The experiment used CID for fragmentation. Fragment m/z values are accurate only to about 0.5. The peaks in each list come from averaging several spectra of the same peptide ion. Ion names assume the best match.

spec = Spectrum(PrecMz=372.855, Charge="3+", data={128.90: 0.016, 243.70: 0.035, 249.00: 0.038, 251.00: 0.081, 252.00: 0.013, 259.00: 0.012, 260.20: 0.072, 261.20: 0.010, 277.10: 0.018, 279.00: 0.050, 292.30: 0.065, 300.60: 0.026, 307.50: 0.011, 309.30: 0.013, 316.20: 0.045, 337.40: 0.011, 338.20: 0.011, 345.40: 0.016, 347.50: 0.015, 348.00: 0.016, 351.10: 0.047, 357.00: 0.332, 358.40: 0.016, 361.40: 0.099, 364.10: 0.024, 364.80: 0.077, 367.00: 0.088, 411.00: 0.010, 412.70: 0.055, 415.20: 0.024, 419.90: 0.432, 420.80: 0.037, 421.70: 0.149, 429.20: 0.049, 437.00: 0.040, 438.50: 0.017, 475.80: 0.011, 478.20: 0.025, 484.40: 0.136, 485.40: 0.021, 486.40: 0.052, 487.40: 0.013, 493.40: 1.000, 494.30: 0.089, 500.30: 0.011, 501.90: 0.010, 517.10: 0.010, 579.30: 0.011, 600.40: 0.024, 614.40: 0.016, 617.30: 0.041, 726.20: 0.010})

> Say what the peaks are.
y4²⁺ 243.70
a2 251.00
y2 260.20
b2 279.00
y5²⁺ 300.60
b5²⁺ 316.20
b6²⁺ 364.80
parent-H2O³⁺ 367.00
y7²⁺ 419.90
b7²⁺ 429.20
y8-H2O²⁺ 484.40
y4 486.40
y4+i 487.40
y8²⁺ 493.40
y5 600.40

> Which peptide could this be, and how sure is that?
MFTHNPELK
Match confidence: 99%

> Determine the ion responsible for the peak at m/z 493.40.
Peak at m/z 493.40, assigned y8²⁺: the last 8 residues (FTHNPELK), charge 2+.

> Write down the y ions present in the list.
y2, y4, y5, y7 and y8.